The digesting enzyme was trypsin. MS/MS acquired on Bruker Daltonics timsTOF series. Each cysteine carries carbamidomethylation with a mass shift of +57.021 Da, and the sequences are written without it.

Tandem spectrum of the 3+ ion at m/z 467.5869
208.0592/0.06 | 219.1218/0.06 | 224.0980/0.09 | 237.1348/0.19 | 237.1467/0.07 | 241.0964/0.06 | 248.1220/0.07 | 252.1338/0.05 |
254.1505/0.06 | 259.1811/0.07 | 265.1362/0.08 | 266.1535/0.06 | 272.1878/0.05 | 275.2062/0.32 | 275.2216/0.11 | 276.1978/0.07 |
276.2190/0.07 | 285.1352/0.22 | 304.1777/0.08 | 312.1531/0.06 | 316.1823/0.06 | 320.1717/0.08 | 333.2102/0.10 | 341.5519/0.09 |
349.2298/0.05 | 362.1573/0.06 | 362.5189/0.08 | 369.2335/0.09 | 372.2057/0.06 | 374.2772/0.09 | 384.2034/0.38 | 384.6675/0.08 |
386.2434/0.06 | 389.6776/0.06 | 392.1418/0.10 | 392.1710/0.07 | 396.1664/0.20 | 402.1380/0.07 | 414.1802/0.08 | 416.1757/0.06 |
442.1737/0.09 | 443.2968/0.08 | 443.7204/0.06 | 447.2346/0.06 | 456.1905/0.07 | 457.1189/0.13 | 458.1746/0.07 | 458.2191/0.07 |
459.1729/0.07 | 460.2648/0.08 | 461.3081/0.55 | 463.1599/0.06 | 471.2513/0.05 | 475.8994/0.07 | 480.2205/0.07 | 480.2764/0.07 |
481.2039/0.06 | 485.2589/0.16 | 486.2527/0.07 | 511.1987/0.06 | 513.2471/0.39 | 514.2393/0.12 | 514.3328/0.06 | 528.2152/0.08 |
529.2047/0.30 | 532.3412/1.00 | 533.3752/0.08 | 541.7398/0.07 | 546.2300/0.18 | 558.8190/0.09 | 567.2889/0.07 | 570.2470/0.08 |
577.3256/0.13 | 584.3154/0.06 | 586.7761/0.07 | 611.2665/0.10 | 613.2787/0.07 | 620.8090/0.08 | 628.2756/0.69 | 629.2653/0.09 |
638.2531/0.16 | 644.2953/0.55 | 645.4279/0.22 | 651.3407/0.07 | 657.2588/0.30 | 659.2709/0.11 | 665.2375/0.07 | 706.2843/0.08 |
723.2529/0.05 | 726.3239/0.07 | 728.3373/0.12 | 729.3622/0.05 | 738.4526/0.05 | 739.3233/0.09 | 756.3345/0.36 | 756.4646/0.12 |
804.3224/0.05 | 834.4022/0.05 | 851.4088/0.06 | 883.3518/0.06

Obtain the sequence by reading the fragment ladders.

The 3+ precursor at m/z 467.5869 corresponds to a neutral mass of 1399.739 Da.

y series | from C-terminus | start H2O + H+ (19.018):
y2 275.2062: +256.1884 = a gap consistent with K + K
y3 374.2772: +99.0710 = V
y4 461.3081: +87.0309 = S
y5 532.3412: +71.0331 = A
y6 645.4279: +113.0867 = L/I
The last y ion falls 755.32 short of MH+, which corresponds to an open gap

b series, N-terminal residue first, counted from a proton (1.007):
b2 237.1348: +236.1275 = tentatively H + V, order unknown
b3 384.2034: +147.0686 = F
b4 513.2471: +129.0437 = E
b5 628.2756: +115.0285 = D
b6 756.3345: +128.0589 = Q

That gives [gap 236.1275]FEDQLASV[gap 256.1884]; these steps do not settle the rest. Each L may be isoleucine.

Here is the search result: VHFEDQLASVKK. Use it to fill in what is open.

236.1275: VH, 236.127 by calculation
256.1884: KK, 256.190 by calculation
Whole peptide: calculated 1399.746 Da, measured 1399.739.

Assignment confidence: 0.99
What each peak is: 219.1218 b2-18, 237.1348 b2, 248.1220 b4-18^2+, 275.2062 y2, 374.2772 y3, 384.2034 b3, 396.1664 internal HFE-18, 414.1802 internal HFE, 443.2968 y4-18, 461.3081 y4, 513.2471 b4, 514.2393 b9^2+, 514.3328 y5-18, 529.2047 internal HFED, 532.3412 y5, 628.2756 b5, 645.4279 y6, 651.3407 y11^2+, 728.3373 a6, 756.3345 b6, 756.4646 y7-17, 851.4088 b7-18